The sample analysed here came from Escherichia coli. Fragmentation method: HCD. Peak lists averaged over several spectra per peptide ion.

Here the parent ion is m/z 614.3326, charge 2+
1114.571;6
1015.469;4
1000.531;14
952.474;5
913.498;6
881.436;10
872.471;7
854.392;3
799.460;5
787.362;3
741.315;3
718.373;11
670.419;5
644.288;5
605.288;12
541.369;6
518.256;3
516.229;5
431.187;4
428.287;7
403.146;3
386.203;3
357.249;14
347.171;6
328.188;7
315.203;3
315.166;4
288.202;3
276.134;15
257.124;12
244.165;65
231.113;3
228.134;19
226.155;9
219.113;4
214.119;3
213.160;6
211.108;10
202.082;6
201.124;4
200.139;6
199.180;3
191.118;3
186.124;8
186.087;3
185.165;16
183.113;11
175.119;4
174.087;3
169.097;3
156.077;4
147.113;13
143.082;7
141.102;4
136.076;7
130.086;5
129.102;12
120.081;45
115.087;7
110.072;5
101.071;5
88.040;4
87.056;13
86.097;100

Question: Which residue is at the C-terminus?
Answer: K, lysine.

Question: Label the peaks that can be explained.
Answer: y1 +K at 147.113, y2 +P at 244.165, y3 +I at 357.249, y5 +AI at 541.369, y8 +DTD at 872.471, b2 +AA at 143.082, b3 +N at 257.124, y1-H2O at 129.102, y1-NH3 at 130.086, y2-H2O at 226.155, b9-NH3 at 854.392, a2 at 115.087, int(DTDA) at 403.146, imm. L/I at 86.097, imm. N at 87.056, imm. D at 88.040

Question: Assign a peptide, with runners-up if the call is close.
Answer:
#1 AANVDTDAIIPK 98%
Likely co-fragmented peptide: INSNEELALPK (2+, m/z 614.33): b2 at 228.134, b3 at 315.166, y4 at 428.287, y6 at 670.419, y7 at 799.460, y8 at 913.498, y9 at 1000.531, y10 at 1114.571